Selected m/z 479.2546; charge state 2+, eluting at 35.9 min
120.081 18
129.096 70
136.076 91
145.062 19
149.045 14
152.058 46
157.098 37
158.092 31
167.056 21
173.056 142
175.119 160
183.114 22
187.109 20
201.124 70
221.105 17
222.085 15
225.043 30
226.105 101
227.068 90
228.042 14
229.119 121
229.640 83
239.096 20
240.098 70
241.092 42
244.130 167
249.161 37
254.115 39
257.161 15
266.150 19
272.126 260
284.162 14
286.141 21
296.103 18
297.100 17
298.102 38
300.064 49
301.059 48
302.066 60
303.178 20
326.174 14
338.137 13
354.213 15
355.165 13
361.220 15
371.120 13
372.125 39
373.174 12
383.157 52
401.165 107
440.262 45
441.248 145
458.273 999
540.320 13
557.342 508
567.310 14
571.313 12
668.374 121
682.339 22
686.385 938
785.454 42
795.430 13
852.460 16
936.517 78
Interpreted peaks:
y1 +R 175.119
y3 +SV 361.220
y4 +P 458.273
y4++ 229.640
y5 +V 557.342
y6 +E 686.385
y7 +V 785.454
b2 +DG 173.056
b3 +V 272.126
b4 +E 401.165
y1-NH3 158.092
y2-NH3 257.161
y4-H2O 440.262
y4-NH3 441.248
y5-NH3 540.320
y6-H2O 668.374
b3-H2O 254.115
b4-H2O 383.157
a2 145.062
a3 244.130
a4 373.174
int(GV) 157.098
int(SV) 187.109
int(VE-CO) 201.124
int(VE) 229.119
int(VPS-H2O) 266.150
int(VPS) 284.162
int(GVE) 286.141
int(EVP) 326.174
Plausible peptides:
1) DGVEVPSVR	99%
PTMs: none | Precursor error: +2.0 ppm | Bonds covered: 6 of 8 | Protein match: Alanine--tRNA ligase (alaS, Q57CU0) | Species: Brucella abortus | Observed mass: 956.495 Da

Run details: Sampled organism(s): Brucella abortus. Sample conditions: strain: 104-M; material: cells. Proteolysis was carried out with trypsin. Mass spectrometer used: Q Exactive.